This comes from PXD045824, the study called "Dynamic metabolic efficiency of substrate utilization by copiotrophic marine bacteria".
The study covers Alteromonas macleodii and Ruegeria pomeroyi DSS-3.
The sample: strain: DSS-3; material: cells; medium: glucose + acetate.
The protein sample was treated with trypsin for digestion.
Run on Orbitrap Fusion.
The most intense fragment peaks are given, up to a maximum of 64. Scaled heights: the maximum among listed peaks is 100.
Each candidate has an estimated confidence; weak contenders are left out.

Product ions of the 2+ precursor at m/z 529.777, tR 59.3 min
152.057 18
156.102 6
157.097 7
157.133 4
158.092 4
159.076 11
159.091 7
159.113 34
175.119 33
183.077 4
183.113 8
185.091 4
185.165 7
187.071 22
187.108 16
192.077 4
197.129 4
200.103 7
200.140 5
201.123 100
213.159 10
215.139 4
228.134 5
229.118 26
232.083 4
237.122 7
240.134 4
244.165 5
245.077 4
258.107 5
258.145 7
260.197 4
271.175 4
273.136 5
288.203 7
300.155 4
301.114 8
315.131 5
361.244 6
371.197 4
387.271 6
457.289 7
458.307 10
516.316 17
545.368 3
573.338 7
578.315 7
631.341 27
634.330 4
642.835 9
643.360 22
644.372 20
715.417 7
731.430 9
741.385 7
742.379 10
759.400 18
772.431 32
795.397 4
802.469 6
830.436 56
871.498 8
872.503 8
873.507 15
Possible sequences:
  DIAQDEVIR | 0.99
Formula: C44H75N13O17 | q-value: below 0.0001 | Protein: 2-hydroxychromene-2-carboxylate isomerase (nahD, Q5LNP5) | Residues: 124-132 | Neutral mass: 1057.539 Da
Fragment assignments: 201.123 a2 | 830.436 y7 | 175.119 y1 | 631.341 y5 | 229.118 b2 | 759.400 y6 | 516.316 y4 | 213.159 internal VI | 742.379 y6-17 | 200.103 internal AQ | 741.385 y6-18 | 185.165 internal VI-28 | 288.203 y2 | 387.271 y3 | 315.131 internal AQD | 158.092 y1-17 | 271.175 y2-17 | 300.155 b3 | 371.197 y6-18^2 | 245.077 internal DE